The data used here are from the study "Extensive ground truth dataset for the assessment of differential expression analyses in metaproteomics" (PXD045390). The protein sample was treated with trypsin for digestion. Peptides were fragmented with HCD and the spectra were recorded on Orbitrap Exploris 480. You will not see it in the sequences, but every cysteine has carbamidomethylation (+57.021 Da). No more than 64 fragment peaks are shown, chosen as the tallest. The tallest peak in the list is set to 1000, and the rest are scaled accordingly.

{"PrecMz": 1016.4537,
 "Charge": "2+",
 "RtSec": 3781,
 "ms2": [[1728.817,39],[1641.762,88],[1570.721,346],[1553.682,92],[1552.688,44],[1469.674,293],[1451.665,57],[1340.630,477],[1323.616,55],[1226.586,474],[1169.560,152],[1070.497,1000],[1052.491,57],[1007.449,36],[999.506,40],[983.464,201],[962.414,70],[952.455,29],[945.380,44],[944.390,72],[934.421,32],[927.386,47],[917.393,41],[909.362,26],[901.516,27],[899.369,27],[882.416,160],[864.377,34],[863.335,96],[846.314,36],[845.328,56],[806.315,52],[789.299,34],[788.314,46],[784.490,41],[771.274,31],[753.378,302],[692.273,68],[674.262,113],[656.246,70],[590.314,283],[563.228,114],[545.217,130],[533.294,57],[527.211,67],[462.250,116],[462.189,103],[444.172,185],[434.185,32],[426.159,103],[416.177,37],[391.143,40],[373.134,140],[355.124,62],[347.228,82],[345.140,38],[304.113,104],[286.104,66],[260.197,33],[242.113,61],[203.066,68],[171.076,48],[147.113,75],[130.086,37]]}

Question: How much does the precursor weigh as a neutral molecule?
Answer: 2030.893 Da; that is (m/z − 1.00728) times 2.

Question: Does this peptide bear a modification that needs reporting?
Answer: No, there is none to report.

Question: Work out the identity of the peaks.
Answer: 1070.50 [y10]; 1340.63 [y13]; 1226.59 [y12]; 1570.72 [y15]; 753.38 [y7]; 1469.67 [y14]; 590.31 [y6]; 983.46 [y9]; 444.17 [b5-H2O]; 882.42 [y8]; 1169.56 [y11]; 373.13 [b4-H2O]; 545.22 [b6-H2O]; 462.25 [y4]; 563.23 [b6]; 674.26 [b7-H2O]; 304.11 [b3]; 462.19 [b5]; 863.34 [b9]; 1553.68 [y15-NH3]; 1641.76 [y16]; 347.23 [y3]; 147.11 [y1]; 944.39 [b10-H2O]; 962.41 [b10]; 203.07 [b2]; 692.27 [b7]; 286.10 [b3-H2O]; 533.29 [y5]; 1451.67 [y14-H2O]; 1052.49 [y10-H2O]; 845.33 [b9-H2O]; 1323.62 [y13-NH3]; 806.32 [b8]; 788.31 [b8-H2O]; 945.38 [b10-NH3]; 391.14 [b4]; 345.14 [TEN internal]; 130.09 [y1-NH3]; 416.18 [ATEN internal]; 1007.45 [parent-H2O++]; 846.31 [b9-NH3]; 789.30 [b8-NH3]; 260.20 [y2]; 434.19 [a5]

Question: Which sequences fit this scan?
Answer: SDTSATENGVSTEYGADSIK, 99%